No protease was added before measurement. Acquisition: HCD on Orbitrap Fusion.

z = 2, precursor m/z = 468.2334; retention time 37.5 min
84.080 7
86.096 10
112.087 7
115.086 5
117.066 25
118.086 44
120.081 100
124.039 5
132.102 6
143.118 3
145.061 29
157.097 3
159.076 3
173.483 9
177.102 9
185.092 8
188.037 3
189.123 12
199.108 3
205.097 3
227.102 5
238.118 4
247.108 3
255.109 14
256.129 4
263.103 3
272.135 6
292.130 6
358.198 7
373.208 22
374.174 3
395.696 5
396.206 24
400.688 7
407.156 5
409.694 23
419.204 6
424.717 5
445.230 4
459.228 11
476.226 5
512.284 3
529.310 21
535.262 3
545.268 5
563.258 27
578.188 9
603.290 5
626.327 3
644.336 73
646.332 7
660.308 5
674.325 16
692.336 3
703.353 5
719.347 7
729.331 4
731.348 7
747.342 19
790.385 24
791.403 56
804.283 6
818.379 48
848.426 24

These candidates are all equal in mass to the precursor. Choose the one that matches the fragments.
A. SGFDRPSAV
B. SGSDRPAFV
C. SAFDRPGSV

A: SGFDRPSAV.

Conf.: 99%
Peaks accounted for: 120.081 (imm F), 644.336 (y6), 791.403 (y7), 818.379 (b8), 118.086 (y1), 145.061 (b2), 563.258 (b5), 117.066 (a2), 790.385 (a8), 848.426 (y8), 396.206 (y7++), 409.694 (b8++), 373.208 (y4), 529.310 (y5), 747.342 (b7), 189.123 (y2), 459.228 (parent-H2O++), 177.102 (int GF-CO), 185.092 (int PS), 400.688 (b8-H2O++), 719.347 (a7), 112.087 (imm R-NH3), 419.204 (int FDR), 292.130 (b3), 272.135 (int DR), 476.226 (int GFDR), 407.156 (b4), 660.308 (b6), 424.717 (y8++), 238.118 (int PSA-H2O), 729.331 (b7-H2O), 256.129 (int PSA), 205.097 (int GF), 263.103 (int FD), 159.076 (int SA), 512.284 (y5-NH3), 535.262 (a5), 157.097 (int PS-CO), 626.327 (y6-H2O), 374.174 (b7++)